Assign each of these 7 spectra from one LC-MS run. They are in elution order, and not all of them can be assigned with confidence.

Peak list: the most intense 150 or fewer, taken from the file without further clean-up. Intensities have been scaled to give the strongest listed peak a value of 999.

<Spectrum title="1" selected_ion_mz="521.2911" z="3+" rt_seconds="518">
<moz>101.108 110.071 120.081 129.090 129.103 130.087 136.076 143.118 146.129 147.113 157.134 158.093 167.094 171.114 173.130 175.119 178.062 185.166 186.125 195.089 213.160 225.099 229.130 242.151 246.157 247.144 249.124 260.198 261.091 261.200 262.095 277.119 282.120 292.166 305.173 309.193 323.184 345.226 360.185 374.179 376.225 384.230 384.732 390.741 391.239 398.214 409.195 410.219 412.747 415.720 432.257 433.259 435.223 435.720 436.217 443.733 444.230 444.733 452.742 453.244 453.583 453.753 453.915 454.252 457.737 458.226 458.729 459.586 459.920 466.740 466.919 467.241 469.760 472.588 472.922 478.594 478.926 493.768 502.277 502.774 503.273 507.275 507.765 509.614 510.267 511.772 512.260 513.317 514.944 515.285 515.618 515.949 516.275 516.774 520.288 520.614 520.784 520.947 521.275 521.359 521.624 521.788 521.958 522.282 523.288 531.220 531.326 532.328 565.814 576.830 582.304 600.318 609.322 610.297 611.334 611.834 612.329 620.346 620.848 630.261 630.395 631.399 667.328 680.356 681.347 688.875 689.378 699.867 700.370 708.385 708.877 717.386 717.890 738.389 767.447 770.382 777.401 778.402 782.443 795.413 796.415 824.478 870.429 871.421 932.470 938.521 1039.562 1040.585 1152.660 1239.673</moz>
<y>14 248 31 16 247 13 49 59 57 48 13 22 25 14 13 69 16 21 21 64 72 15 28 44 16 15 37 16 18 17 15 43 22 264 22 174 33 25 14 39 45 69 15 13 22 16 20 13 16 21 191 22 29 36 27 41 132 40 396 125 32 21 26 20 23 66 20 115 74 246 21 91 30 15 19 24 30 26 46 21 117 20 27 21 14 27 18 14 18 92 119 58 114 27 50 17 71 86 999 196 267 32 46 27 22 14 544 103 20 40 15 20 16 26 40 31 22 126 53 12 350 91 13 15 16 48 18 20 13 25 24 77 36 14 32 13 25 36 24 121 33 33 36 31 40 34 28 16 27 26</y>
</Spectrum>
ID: KGHSLTNGHVVSVAR
Probability: 99%
Species: Methanococcus maripaludis; Measured neutral mass: 1560.851 Da
Ion assignments: a1 (101.11); imm H (110.07); internal VA-28 (143.12); y1-17 (158.09); internal GH-28 (167.09); internal VA (171.11); y1 (175.12); b2 (186.13); internal GH (195.09); internal HS (225.10); y2-17 (229.13); y2 (246.16); internal GHS (282.12); b3-18 (305.17); b3 (323.18); y3 (345.23); y7^2+ (384.23); y7^2+ isotope (384.73); b8^2+ (398.21); b4 (410.22); y8^2+ (412.75); y4 (432.26); y4 isotope (433.26); b9-18^2+ (457.74); b9-17^2+ (458.23); b9-17^2+ isotope (458.73); y13^3+ (459.59); y13^3+ isotope (459.92); b9^2+ (466.74); b9^2+ isotope (467.24); y9^2+ (469.76); y14^3+ (478.59); y14^3+ isotope (478.93); b10-17^2+ (507.77); y10-17^2+ (511.77); y5-18 (513.32); parent-18^3+ (515.29); parent-17^3+ (515.62); parent-17^3+ isotope (515.95); b10^2+ (516.28); b10^2+ isotope (516.77); y5 (531.33); y5 isotope (532.33); b11^2+ (565.81); y11^2+ (576.83); b12-18^2+ (600.32); b12^2+ (609.32); y12-18^2+ (611.33); y12-18^2+ isotope (611.83); y12^2+ (620.35); y12^2+ isotope (620.85); y6 (630.40); y6 isotope (631.40); y13-17^2+ (680.36); y13^2+ (688.88); y13^2+ isotope (689.38); y14-18^2+ (708.39); y14-17^2+ (708.88); y14^2+ (717.39); y14^2+ isotope (717.89); b7 (738.39); y7 (767.45); b8-18 (777.40); b8 (795.41); b8 isotope (796.42); y8 (824.48); b9 (932.47); y9 (938.52); y10 (1039.56); y11 (1152.66); y12 (1239.67)

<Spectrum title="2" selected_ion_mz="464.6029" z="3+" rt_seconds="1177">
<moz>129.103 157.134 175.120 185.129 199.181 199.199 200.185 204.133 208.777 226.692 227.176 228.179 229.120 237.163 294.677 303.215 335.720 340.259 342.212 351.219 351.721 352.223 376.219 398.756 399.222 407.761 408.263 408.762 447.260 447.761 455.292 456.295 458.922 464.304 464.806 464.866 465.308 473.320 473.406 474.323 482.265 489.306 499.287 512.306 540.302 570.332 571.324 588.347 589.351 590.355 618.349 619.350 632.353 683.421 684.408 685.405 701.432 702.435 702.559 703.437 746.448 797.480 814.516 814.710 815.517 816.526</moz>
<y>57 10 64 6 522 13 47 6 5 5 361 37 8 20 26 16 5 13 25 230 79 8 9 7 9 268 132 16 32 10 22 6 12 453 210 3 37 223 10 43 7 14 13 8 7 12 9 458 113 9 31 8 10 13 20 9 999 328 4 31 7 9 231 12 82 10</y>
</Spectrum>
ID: KAIADFKELTAGK
Probability: 90%
Species: Methanococcus maripaludis; Measured neutral mass: 1390.787 Da
Ion assignments: y1-18 (129.10); y2 (204.13); y4 (376.22); y8^2+ (447.26); y8^2+ isotope (447.76); parent-17^3+ (458.92); b5-17 (482.27); y5 (489.31); b5 (499.29); y6 (618.35); y6 isotope (619.35); y12^2+ (632.35); y7 (746.45)
Likely also present: ILIDGLKR, charge 2, m/z 464.30; its peaks: y1 (175.12); b2 (227.18); y2 (303.22); b3 (340.26); y4 (473.32); b5 (512.31); y5 (588.35); y6 (701.43); y7 (814.52)

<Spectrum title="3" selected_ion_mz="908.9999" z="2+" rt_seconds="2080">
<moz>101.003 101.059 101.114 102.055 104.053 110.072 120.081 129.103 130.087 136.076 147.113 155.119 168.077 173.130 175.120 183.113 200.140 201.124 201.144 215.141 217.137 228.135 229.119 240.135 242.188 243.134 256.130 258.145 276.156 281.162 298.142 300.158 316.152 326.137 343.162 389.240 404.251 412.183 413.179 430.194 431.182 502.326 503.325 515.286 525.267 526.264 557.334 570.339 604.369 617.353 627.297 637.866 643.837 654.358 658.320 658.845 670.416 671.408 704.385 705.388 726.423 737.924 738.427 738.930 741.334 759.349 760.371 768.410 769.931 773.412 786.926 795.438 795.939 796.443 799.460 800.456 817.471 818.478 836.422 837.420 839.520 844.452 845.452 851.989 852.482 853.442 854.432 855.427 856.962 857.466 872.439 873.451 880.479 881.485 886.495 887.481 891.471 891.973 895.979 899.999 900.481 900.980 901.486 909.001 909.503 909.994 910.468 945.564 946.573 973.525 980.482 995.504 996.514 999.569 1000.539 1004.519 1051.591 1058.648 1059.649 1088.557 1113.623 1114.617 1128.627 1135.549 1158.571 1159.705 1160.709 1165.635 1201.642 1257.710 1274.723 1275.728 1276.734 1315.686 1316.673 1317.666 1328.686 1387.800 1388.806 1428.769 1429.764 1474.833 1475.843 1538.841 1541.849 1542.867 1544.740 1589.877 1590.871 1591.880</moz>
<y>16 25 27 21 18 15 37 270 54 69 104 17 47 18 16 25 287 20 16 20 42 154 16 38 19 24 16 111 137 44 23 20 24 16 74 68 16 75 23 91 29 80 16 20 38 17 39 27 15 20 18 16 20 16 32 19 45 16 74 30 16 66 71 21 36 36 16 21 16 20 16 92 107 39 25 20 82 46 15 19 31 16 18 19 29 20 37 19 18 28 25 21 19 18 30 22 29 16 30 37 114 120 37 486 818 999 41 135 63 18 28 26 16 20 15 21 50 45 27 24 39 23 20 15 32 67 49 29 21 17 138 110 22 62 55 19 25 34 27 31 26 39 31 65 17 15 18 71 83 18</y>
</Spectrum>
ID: NIDSIDTIKLSDIIEK
Probability: 99%
Species: Methanococcus maripaludis; Measured neutral mass: 1815.985 Da
Ion assignments: imm E (102.06); y1-18 (129.10); y1-17 (130.09); y1 (147.11); internal SI-28 (173.13); internal SI-18 (183.11); a2 (200.14); internal SI (201.12); a2 isotope (201.14); internal TI (215.14); b2 (228.14); internal ID (229.12); internal IK (242.19); internal IE (243.13); y2-18 (258.15); y2 (276.16); internal IDS-18 (298.14); internal IDS (316.15); b3-17 (326.14); b3 (343.16); y3 (389.24); b4-18 (412.18); b4 (430.19); y4 (502.33); y4 isotope (503.33); b5-18 (525.27); y5 (617.35); y11^2+ (637.87); y6 (704.39); y6 isotope (705.39); y13^2+ (737.92); y13^2+ isotope (738.43); y13^2+ 2nd isotope (738.93); b7 (759.35); y14-17^2+ (786.93); y14^2+ (795.44); y14^2+ isotope (795.94); y14^2+ 2nd isotope (796.44); y7-18 (799.46); y7-18 isotope (800.46); y7 (817.47); y7 isotope (818.48); y15^2+ (851.99); b8-18 (854.43); b8 (872.44); parent-18^2+ (900.00); parent-17^2+ (900.48); parent-17^2+ isotope (900.98); parent-17^2+ 2nd isotope (901.49); parent^2+ (909.00); parent^2+ isotope (909.50); y8 (945.56); y8 isotope (946.57); b9 (1000.54); y9 (1058.65); y9 isotope (1059.65); b10 (1113.62); b10 isotope (1114.62); y10 (1159.71); y10 isotope (1160.71); y11-17 (1257.71); y11 (1274.72); y11 isotope (1275.73); y11 2nd isotope (1276.73); b12 (1315.69); y12 (1387.80); y12 isotope (1388.81); b13 (1428.77); b13 isotope (1429.76); y13 (1474.83); y13 isotope (1475.84); b14 (1541.85); y14 (1589.88); y14 isotope (1590.87); y14 2nd isotope (1591.88)

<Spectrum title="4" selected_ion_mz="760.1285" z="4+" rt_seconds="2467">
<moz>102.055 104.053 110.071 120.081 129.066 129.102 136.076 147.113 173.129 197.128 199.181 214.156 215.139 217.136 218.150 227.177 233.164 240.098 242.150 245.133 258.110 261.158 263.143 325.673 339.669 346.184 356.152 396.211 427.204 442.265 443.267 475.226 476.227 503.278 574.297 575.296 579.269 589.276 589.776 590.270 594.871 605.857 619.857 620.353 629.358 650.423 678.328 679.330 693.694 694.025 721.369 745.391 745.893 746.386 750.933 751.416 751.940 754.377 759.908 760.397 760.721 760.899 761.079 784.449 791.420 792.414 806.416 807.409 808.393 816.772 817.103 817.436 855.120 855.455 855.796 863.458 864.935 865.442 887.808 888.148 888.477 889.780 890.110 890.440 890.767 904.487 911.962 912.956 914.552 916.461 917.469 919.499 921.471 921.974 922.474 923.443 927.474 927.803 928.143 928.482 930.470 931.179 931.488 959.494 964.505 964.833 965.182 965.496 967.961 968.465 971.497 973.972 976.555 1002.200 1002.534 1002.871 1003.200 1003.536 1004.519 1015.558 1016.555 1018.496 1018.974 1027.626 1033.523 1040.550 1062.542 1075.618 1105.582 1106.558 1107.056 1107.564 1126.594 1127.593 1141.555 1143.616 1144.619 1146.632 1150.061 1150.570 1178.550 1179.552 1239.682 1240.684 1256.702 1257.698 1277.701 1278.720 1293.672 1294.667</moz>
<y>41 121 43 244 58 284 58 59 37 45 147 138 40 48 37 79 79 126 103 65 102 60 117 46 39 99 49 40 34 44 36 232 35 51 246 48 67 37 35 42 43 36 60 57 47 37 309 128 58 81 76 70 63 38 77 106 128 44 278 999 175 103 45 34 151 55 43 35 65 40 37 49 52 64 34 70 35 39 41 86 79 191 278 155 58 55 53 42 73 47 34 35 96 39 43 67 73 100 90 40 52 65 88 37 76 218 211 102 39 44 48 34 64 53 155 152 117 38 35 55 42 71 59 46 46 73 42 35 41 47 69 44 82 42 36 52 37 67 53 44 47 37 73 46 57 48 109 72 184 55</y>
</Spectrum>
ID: EQLPEEVFKDVRFEIPSADSFVEGNR
Probability: 90%
Species: Methanococcus maripaludis; Measured neutral mass: 3036.485 Da
Ion assignments: a1 (102.06); imm F (120.08); b2-18 (240.10); b2 (258.11); y3 (346.18); y4 (475.23); y4 isotope (476.23); y5 (574.30); y5 isotope (575.30); y6 (721.37); y7 (808.39); b14-18^2+ (864.94); b14-18^2+ isotope (865.44); y23^3+ (889.78); y23^3+ isotope (890.11); y23^3+ 2nd isotope (890.44); y23^3+ 3rd isotope (890.77); y16^2+ (911.96); b15-18^2+ (921.47); b15-18^2+ isotope (921.97); b15-18^2+ 2nd isotope (922.47); y24^3+ (927.47); y24^3+ isotope (927.80); y24^3+ 2nd isotope (928.14); y24^3+ 3rd isotope (928.48); b15^2+ (930.47); y18^2+ (1033.52); b19-18^2+ (1106.56); b19-18^2+ isotope (1107.06); b19-18^2+ 2nd isotope (1107.56); b20-18^2+ (1150.06); b20-18^2+ isotope (1150.57); y11 (1178.55); y11 isotope (1179.55)

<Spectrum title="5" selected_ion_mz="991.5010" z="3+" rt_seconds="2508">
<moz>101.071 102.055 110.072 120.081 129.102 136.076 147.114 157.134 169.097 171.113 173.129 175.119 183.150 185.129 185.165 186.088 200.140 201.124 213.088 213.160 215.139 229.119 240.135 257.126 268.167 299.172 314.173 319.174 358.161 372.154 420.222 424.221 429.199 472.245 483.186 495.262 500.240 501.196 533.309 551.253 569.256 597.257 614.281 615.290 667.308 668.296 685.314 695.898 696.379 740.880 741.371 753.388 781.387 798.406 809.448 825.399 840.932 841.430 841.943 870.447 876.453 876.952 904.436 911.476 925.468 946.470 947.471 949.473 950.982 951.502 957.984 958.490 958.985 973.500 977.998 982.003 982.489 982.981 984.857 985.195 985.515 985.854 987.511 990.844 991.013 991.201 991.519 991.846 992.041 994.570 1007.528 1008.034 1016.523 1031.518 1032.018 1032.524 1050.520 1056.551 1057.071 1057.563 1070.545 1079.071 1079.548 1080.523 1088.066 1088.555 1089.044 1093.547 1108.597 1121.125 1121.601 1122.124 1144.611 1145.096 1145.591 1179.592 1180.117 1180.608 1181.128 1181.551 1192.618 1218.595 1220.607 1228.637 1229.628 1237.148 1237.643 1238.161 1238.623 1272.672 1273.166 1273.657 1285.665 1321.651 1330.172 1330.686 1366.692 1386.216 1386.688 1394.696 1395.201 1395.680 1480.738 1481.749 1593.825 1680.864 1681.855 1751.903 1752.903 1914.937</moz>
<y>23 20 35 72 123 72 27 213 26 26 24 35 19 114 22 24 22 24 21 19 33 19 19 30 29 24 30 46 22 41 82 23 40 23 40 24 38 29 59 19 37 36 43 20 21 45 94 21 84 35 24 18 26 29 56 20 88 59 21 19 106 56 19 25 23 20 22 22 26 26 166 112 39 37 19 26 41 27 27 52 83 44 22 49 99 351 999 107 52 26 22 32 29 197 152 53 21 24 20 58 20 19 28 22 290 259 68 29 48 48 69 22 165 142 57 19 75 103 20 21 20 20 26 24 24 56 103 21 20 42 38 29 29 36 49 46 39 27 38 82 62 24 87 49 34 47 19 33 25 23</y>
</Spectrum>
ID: AIEDANAILFYASINEENGKLYITGSR
Probability: 90%
Species: Methanococcus maripaludis; Measured neutral mass: 2971.481 Da
Ion assignments: imm E (102.06); imm F (120.08); imm Y (136.08); a2 (157.13); internal SI-28 (173.13); y1 (175.12); b2 (185.13); internal AN (186.09); internal SI (201.12); internal IT (215.14); internal ANA (257.13); internal NAI (299.17); b3 (314.17); y3 (319.17); internal IED (358.16); internal DANA (372.15); y4 (420.22); internal LFY (424.22); b4 (429.20); internal LFYA (495.26); b5 (500.24); y5 (533.31); b6-17 (597.26); b6 (614.28); b6 isotope (615.29); b7-18 (667.31); b7-17 (668.30); b7 (685.31); y6 (696.38); y13^2+ (740.88); b8-17 (781.39); b8 (798.41); y7 (809.45); y15^2+ (840.93); y15^2+ isotope (841.43); y16^2+ (876.45); y16^2+ isotope (876.95); b9 (911.48); y17-17^2+ (949.47); y17^2+ (957.98); y17^2+ isotope (958.49); y17^2+ 2nd isotope (958.99); parent-18^3+ (985.52); parent-18^3+ isotope (985.85); y9 (994.57); y18^2+ (1031.52); y18^2+ isotope (1032.02); y18^2+ 2nd isotope (1032.52); y19-18^2+ (1079.07); y19-17^2+ (1079.55); y19^2+ (1088.07); y10 (1108.60); y20^2+ (1144.61); y21^2+ (1180.12); b22^2+ (1220.61); y22-17^2+ (1228.64); y22^2+ (1237.15); y11 (1237.64); y23^2+ (1272.67); y23^2+ isotope (1273.17); y24-17^2+ (1321.65); y24^2+ (1330.17); y12 (1366.69); y25^2+ (1394.70); y25^2+ isotope (1395.20); y13 (1480.74); y13 isotope (1481.75); y14 (1593.83); y15 (1680.86); y15 isotope (1681.86); y16 (1751.90); y16 isotope (1752.90); y17 (1914.94)

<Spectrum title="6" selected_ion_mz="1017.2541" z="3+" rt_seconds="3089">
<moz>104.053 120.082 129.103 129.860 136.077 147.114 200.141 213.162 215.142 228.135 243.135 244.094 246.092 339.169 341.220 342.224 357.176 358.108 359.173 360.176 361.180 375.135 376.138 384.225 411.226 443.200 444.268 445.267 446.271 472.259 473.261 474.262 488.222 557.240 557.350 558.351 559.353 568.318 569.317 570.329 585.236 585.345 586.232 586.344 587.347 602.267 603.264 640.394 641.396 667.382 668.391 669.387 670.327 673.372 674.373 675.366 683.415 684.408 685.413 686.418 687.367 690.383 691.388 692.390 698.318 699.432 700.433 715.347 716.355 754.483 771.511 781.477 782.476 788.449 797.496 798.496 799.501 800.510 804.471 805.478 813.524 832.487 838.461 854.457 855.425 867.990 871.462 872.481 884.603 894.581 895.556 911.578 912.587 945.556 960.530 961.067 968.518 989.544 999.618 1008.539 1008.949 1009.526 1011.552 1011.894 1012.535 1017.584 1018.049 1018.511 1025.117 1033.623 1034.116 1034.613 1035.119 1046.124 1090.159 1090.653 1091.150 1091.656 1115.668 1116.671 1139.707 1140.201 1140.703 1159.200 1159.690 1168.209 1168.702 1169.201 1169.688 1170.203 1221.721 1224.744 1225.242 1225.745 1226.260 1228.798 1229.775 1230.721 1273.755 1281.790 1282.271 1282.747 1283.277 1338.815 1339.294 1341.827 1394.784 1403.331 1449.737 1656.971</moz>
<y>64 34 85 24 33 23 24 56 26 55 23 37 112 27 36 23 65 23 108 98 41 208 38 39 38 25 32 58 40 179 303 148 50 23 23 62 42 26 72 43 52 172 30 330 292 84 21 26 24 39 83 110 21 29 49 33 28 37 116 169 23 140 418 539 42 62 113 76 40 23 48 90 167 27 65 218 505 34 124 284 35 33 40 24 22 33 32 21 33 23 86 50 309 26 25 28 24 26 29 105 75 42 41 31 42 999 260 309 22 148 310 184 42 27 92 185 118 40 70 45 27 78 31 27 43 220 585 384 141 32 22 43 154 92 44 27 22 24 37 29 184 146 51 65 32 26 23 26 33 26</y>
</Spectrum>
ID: MNELNIGVLPVVDGEKLIGLITEKDIVK
Probability: 45%
Lower-ranked matches: MNELNIGVIPVVDGEKLIGLLTEKDIVK, probability 45%
Measured neutral mass: 3048.740 Da
Ion assignments (top candidate): imm M (104.05); y1-18 (129.10); y1 (147.11); b2 (246.09); b3-17 (358.11); b3 (375.14); b3 isotope (376.14); b4 (488.22); y10^2+ (558.35); b5-17 (585.24); b5 (602.27); b5 isotope (603.26); b6-17 (698.32); b6 (715.35); b6 isotope (716.36); y7 (832.49); y8 (945.56); parent-17^3+ (1011.55); parent-17^3+ isotope (1011.89); y19-17^2+ (1025.12); y19^2+ (1033.62); y19^2+ isotope (1034.12); y19^2+ 2nd isotope (1034.61); y19^2+ 3rd isotope (1035.12); y20^2+ (1090.16); y20^2+ isotope (1090.65); y20^2+ 2nd isotope (1091.15); y20^2+ 3rd isotope (1091.66); y10 (1115.67); y10 isotope (1116.67); y21^2+ (1139.71); y22-18^2+ (1159.20); y22-17^2+ (1159.69); y22^2+ (1168.21); y22^2+ isotope (1168.70); y22^2+ 2nd isotope (1169.20); y23^2+ (1224.74); y24^2+ (1281.79); y12 (1341.83)

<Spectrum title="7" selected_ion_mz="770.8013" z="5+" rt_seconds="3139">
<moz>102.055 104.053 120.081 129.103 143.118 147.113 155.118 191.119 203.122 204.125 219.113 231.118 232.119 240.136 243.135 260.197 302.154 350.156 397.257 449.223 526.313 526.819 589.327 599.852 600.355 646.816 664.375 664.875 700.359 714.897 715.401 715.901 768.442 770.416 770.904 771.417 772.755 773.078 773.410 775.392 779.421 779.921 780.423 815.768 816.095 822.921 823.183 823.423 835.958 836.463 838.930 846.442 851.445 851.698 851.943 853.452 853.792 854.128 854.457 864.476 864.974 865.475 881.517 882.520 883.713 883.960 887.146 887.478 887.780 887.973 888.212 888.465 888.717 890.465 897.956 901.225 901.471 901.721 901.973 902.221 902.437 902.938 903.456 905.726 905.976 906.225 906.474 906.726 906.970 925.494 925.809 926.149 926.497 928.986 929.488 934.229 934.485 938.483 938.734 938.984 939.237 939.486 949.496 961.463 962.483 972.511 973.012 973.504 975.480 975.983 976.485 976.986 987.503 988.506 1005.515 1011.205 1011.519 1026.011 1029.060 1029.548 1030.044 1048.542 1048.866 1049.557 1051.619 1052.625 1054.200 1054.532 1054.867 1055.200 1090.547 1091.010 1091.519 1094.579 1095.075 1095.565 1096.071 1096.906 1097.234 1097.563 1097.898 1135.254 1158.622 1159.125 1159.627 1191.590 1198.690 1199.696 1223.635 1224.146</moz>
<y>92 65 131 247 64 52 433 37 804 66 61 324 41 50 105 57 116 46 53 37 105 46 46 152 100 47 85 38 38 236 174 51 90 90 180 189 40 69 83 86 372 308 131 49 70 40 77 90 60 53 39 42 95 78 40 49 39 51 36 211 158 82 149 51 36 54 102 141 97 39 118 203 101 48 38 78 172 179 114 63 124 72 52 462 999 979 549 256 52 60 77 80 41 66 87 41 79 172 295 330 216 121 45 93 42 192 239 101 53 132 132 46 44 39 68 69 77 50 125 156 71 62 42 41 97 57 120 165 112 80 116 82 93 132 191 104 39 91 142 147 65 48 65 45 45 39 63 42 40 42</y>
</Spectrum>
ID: VMAFIKEADADTIEKMLSEGIETEFGILNKEHIK
Probability: 99%
Species: Methanococcus maripaludis; Measured neutral mass: 3848.970 Da
Ion assignments: imm E (102.06); imm M (104.05); imm F (120.08); y1-18 (129.10); y1 (147.11); internal AF-28 (191.12); a2 (203.12); a2 isotope (204.13); internal AF (219.11); b2 (231.12); b2 isotope (232.12); internal IE (243.14); y2 (260.20); b3 (302.15); internal MAF (350.16); y3 (397.26); b4 (449.22); y9^2+ (526.31); y9^2+ isotope (526.82); y10^2+ (599.85); y10^2+ isotope (600.36); b12^2+ (646.82); y11^2+ (664.38); y11^2+ isotope (664.88); y12^2+ (714.90); y12^2+ isotope (715.40); y12^2+ 2nd isotope (715.90); y6 (768.44); y20^3+ (772.76); y13^2+ (779.42); y13^2+ isotope (779.92); y13^2+ 2nd isotope (780.42); y21^3+ (815.77); y21^3+ isotope (816.10); b15-18^2+ (822.92); b15-17^2+ (823.42); y14^2+ (835.96); y14^2+ isotope (836.46); y22^3+ (853.45); y22^3+ isotope (853.79); y22^3+ 2nd isotope (854.13); y22^3+ 3rd isotope (854.46); y15^2+ (864.48); y15^2+ isotope (864.97); y15^2+ 2nd isotope (865.48); y7 (881.52); y7 isotope (882.52); y23^3+ (887.15); y23^3+ isotope (887.48); b8 (890.47); y24^3+ (925.49); y16^2+ (928.99); y16^2+ isotope (929.49); y17^2+ (972.51); y17^2+ isotope (973.01); y26^3+ (987.50); b9 (1005.52); y27^3+ (1011.21); y18^2+ (1029.06); y9 (1051.62); y9 isotope (1052.63); y28^3+ (1054.20); y28^3+ isotope (1054.53); y28^3+ 2nd isotope (1054.87); y28^3+ 3rd isotope (1055.20); b20^2+ (1090.55); y19^2+ (1094.58); y19^2+ isotope (1095.08); y29^3+ (1096.91); y29^3+ isotope (1097.23); y29^3+ 2nd isotope (1097.56); y29^3+ 3rd isotope (1097.90); y20^2+ (1158.62); y20^2+ isotope (1159.13); y20^2+ 2nd isotope (1159.63); b11 (1191.59); y10 (1198.69); y10 isotope (1199.70)

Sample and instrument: Organisms in this study: Nitratidesulfovibrio vulgaris str. Hildenborough and Methanococcus maripaludis S2. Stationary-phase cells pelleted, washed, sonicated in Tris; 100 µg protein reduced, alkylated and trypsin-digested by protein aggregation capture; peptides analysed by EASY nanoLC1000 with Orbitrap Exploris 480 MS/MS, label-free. Recorded for this sample: treatment: monoculture; material: whole cells; medium: CCMA medium, anaerobic, 37 °C; time: stationary phase. The enzyme used for digestion was trypsin. Run on Orbitrap Exploris 480, fragmented with HCD.